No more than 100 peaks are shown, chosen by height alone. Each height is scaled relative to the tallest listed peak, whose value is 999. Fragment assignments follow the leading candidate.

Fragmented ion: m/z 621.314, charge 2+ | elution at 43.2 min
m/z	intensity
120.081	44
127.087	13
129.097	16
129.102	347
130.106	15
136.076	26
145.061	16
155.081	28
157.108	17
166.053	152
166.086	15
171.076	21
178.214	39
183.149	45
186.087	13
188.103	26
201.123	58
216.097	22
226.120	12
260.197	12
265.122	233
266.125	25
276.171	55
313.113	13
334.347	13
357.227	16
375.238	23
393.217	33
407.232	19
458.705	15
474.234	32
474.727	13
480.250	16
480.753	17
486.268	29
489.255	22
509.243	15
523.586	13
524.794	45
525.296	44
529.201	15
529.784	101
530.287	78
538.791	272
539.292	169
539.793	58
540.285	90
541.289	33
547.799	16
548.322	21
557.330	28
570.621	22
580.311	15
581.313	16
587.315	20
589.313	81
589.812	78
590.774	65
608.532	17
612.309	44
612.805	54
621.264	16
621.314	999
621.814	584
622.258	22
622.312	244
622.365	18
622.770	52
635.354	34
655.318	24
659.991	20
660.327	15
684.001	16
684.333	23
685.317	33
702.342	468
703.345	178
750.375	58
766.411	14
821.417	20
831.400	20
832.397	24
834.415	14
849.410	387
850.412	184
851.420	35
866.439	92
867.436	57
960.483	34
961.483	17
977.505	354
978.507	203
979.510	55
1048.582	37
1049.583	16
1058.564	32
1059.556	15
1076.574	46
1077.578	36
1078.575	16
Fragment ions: y1 = 166.053, y2 = 265.122, y3 = 393.217, y4 = 540.285, y5 = 655.318, b3 = 357.227, b4 = 486.268, b5 = 587.315, b6 = 702.342, b7 = 849.410, b8 = 977.505, b8^2+ = 489.255, b9 = 1076.574, b9^2+ = 538.791, y2-64 = 201.123, b6-18 = 684.333, b6-17 = 685.317, b7-18 = 831.400, b8-17 = 960.483, b8-18^2+ = 480.250, b9-18 = 1058.564, b9-18^2+ = 529.784, a7 = 821.417, a9 = 1048.582, precursor-64^2+ = 589.313, precursor-18^2+ = 612.309, precursor-17^2+ = 612.805, precursor^2+ = 621.314, internal-FK = 276.171, internal-FKV = 375.238, imm. F = 120.081, y2 M+1 = 266.125, b8-18^2+ M+1 = 480.753, b9-18^2+ M+1 = 530.287, b9^2+ M+1 = 539.292, b9^2+ M+2 = 539.793, y4 M+1 = 541.289, precursor-64^2+ M+1 = 589.812, precursor^2+ M+1 = 621.814, precursor^2+ M+2 = 622.312, b6 M+1 = 703.345, b7 M+1 = 850.412, b7 M+2 = 851.420, b8-17 M+1 = 961.483, b8 M+1 = 978.507, b8 M+2 = 979.510, a9 M+1 = 1049.583, b9 M+1 = 1077.578, b9 M+2 = 1078.575
Peptide call: RLSETDFKVM[+15.9949]
Assignment confidence: high, 99%
Mods: oxidation on M10
Calculated monoisotopic mass: 1240.6122 Da
Bonds covered: 7 of 9
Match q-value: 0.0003
From protein: Pre-mRNA-splicing regulator WTAP (WTAP, Q15007)
Organism: Homo sapiens
Measured neutral mass: 1240.613 Da

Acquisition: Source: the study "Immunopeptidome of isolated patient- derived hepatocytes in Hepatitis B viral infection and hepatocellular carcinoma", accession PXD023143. Sample origin: Homo sapiens. The sample: extract: HLA-I bound peptides (immunoprecipitation). No protease was added before measurement. Precursors were fragmented using HCD; instrument: Orbitrap Fusion Lumos.